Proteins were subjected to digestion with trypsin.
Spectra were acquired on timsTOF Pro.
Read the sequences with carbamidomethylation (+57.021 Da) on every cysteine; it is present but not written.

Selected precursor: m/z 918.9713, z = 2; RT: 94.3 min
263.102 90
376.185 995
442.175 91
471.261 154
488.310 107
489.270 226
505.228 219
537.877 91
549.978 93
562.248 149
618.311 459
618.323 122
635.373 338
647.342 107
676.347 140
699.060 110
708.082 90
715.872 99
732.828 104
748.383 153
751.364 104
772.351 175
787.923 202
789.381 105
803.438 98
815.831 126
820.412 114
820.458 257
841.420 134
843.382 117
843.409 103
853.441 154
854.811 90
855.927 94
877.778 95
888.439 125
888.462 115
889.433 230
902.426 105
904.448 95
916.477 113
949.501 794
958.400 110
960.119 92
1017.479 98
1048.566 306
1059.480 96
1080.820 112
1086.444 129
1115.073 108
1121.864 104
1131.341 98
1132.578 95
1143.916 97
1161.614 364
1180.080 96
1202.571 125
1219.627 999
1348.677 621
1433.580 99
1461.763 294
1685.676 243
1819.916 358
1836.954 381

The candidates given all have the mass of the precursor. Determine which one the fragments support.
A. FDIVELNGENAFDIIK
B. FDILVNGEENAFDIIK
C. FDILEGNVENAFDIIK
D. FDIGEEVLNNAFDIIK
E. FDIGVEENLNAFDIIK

C, peptide FDILEGNVENAFDIIK.

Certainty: 99%
Annotation: 488.310 -> y4; 635.373 -> y5; 820.458 -> y7; 949.501 -> y8; 1048.566 -> y9; 1219.627 -> y11; 1348.677 -> y12; 1461.763 -> y13; 787.923 -> y14²⁺; 263.102 -> b2; 376.185 -> b3; 489.270 -> b4; 618.311 -> b5; 789.381 -> b7; 888.439 -> b8; 1017.479 -> b9; 1202.571 -> b11; 803.438 -> y7-NH3; 471.261 -> b4-H2O; 772.351 -> b7-NH3